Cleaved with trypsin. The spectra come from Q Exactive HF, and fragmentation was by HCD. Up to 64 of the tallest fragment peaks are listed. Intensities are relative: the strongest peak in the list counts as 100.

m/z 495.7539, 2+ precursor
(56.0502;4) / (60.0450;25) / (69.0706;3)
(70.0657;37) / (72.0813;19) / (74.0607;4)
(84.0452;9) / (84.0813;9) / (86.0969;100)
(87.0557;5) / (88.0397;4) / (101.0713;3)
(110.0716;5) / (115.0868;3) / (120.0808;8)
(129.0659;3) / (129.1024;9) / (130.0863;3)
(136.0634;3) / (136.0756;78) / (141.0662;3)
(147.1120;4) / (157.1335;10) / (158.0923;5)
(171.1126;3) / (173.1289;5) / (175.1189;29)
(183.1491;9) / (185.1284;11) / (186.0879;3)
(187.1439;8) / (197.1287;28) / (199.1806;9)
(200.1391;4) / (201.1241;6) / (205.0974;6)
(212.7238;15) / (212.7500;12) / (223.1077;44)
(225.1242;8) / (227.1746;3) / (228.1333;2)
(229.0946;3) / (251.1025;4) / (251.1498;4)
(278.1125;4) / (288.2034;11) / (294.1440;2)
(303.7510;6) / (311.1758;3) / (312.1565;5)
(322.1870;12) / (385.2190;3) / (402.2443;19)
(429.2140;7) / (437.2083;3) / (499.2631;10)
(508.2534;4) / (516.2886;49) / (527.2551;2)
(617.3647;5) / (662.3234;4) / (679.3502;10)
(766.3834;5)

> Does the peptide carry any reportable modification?
Yes, this peptide carries cyclisation to pyroglutamate on the N-terminus.

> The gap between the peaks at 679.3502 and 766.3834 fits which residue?
Delta = 87.0332; match: serine (S) (residue mass 87.0320).

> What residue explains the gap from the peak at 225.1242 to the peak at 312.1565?
For a gap of 87.0323, the match is serine (S), with residue mass 87.0320.

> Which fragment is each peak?
60.05,immonium S
84.05,a1
86.10,immonium L/I
87.06,immonium N
101.07,immonium Q
136.08,immonium Y
158.09,y1-17
173.13,internal LS-28
175.12,y1
197.13,a2
200.14,internal NI-28
201.12,internal LS
223.11,internal SY-28
225.12,b2
228.13,internal NI
229.09,internal NN
251.10,internal SY
278.11,internal YN
288.20,y2
294.14,b3-18
312.16,b3
385.22,y3-17
402.24,y3
499.26,y4-17
516.29,y4
662.32,y5-17
679.35,y5
766.38,y6

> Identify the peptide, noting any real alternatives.
[Gln->pyro-Glu]-QLSYNNIR (0.99)

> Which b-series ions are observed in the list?
b2 and b3.

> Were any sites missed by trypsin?
There are none.